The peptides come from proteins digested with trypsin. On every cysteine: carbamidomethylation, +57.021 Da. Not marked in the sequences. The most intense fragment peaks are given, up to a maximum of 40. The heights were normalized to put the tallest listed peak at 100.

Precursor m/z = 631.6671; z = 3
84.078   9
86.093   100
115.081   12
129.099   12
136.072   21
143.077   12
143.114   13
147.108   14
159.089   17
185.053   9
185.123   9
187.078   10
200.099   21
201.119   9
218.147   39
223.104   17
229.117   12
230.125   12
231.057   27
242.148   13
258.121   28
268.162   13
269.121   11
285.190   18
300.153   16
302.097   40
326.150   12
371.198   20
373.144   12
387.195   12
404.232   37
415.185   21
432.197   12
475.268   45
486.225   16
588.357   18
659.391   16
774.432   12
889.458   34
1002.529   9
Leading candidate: AAGLASYSGLIDDAIAWAK, very high
Molecular formula: C86H133N21O27
Monoisotopic mass: 1891.9680 Da
Error: +6.1 ppm
Share of listed intensity explained: 71%
Bonds covered: 11 of 18
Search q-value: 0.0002
Observed mass: 1891.979 Da
Order not fixed by the main ion series: L4-L10
Peak identities: immonium L/I = 86.093, y4+ = 475.268, internal DDA = 302.097, y2+ = 218.147, y3+ = 404.232, y8+ = 889.458, internal AW = 258.121, b3+ = 200.099, internal IDDA = 415.185, internal DAIA = 371.198, y5+ = 588.357, immonium W = 159.089, y6+ = 659.391, internal DAI = 300.153, y1+ = 147.108, internal AGL = 242.148, y3-NH3+ = 387.195, internal AW-CO = 230.125, internal ID = 229.117, y7+ = 774.432, b2+ = 143.077, y9+ = 1002.529, y2-NH3+ = 201.119